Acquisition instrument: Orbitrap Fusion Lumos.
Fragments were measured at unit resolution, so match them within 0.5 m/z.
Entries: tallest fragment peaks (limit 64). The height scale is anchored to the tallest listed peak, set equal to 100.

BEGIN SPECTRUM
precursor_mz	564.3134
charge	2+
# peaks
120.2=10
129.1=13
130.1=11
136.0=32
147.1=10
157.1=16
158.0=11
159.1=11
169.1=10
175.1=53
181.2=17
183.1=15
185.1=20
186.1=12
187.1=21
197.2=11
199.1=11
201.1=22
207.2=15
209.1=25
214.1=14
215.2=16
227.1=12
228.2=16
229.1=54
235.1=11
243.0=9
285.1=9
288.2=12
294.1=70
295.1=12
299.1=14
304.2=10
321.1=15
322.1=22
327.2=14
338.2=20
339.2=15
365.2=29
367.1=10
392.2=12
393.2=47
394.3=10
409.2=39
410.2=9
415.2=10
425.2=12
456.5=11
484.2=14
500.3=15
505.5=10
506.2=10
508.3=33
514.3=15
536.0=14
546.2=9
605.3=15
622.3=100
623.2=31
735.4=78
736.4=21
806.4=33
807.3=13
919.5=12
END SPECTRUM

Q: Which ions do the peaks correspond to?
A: 175.1 is y1; 338.2 is y2; 409.2 is y3; 508.3 is y4; 622.3 is y5; 735.4 is y6; 806.4 is y7; 919.5 is y8; 209.1 is b2; 322.1 is b3; 393.2 is b4; 506.2 is b5; 157.1 is y1-H2O; 321.1 is y2-NH3; 392.2 is y3-NH3; 605.3 is y5-NH3; 304.2 is b3-H2O; 294.1 is a3; 365.2 is a4; 136.0 is imm(Y); 394.3 is b4 isotope; 410.2 is y3 isotope; 623.2 is y5 isotope; 736.4 is y6 isotope; 807.3 is y7 isotope

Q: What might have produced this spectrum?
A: (-nh3)-QPLALNVAYR
Assignment confidence: very high, 99%